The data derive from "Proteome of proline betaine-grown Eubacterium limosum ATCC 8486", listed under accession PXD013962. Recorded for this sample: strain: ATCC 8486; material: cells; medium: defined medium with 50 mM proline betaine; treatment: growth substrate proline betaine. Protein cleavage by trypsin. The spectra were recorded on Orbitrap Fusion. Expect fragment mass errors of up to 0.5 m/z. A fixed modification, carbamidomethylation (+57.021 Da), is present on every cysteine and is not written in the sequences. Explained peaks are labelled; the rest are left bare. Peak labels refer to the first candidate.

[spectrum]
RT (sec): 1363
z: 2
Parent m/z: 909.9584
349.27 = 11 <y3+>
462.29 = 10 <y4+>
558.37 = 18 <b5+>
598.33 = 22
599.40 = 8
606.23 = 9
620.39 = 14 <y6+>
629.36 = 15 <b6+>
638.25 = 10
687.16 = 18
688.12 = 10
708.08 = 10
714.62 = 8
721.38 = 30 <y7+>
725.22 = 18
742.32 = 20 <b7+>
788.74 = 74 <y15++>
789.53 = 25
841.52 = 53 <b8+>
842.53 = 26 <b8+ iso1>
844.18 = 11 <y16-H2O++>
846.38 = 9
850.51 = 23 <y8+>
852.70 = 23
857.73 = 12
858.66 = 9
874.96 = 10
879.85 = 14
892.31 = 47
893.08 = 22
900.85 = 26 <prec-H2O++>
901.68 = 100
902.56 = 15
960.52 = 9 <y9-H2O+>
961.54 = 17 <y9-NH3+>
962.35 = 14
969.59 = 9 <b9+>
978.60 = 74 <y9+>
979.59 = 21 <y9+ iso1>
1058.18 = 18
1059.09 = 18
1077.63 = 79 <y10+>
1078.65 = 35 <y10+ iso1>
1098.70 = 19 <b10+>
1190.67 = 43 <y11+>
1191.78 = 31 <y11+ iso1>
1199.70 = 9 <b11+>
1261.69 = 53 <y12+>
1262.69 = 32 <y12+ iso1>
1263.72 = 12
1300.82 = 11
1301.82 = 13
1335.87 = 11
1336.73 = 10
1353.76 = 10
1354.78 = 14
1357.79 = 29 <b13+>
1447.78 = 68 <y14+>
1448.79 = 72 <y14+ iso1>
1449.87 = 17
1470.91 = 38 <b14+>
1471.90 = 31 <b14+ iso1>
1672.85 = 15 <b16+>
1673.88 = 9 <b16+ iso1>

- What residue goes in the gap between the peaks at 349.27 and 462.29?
  The residue matching the gap of 113.02 is leucine or isoleucine (L/I), residue mass 113.08.

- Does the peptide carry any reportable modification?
  No modification to report.

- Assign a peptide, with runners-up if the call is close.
  #1 NEKGEALVQETSAISDK: 0.99

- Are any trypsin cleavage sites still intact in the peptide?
  n = 1; after K3.